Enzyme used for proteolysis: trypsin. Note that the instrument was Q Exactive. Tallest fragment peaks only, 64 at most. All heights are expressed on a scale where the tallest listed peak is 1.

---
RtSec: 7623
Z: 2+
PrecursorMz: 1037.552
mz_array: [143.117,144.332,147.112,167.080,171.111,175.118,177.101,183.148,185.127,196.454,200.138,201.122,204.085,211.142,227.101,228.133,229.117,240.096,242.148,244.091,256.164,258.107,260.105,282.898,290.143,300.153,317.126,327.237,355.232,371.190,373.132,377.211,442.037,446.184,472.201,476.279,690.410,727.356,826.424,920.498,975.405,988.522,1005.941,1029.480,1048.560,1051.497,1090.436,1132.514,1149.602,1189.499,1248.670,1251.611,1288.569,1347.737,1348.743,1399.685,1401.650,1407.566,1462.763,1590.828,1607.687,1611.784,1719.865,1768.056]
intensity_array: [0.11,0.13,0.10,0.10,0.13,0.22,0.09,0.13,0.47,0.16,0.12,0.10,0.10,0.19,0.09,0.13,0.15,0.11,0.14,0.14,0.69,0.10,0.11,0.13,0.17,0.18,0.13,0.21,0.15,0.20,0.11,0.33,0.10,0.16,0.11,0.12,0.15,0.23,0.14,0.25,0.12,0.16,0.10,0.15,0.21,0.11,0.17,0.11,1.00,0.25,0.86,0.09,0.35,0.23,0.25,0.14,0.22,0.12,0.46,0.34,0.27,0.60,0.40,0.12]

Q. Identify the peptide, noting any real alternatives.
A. IAAVEQDVVTQTETLVTTR
Match probability: 99%

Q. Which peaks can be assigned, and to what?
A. 175.118 is y1 | 377.211 is y3 | 476.279 is y4 | 690.410 is y6 | 920.498 is y8 | 1048.560 is y9 | 1149.602 is y10 | 1248.670 is y11 | 1347.737 is y12 | 1462.763 is y13 | 1590.828 is y14 | 1719.865 is y15 | 185.127 is b2 | 256.164 is b3 | 355.232 is b4 | 727.356 is b7 | 826.424 is b8 | 327.237 is a4 | 143.117 is internal-AV-CO | 171.111 is internal-AV | 201.122 is internal-VT | 229.117 is internal-VE | 240.096 is internal-EQ-H2O | 242.148 is internal-AAV | 244.091 is internal-QD | 258.107 is internal-EQ | 300.153 is internal-AVE | 371.190 is internal-AAVE | 373.132 is internal-EQD | 472.201 is internal-VEQD | 1348.743 is y12 13C

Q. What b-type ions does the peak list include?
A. b2, b3, b4, b7 and b8.

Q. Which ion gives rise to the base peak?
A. The peak at m/z 1149.602 belongs to y10, i.e. the last 10 residues (TQTETLVTTR), charge 1+.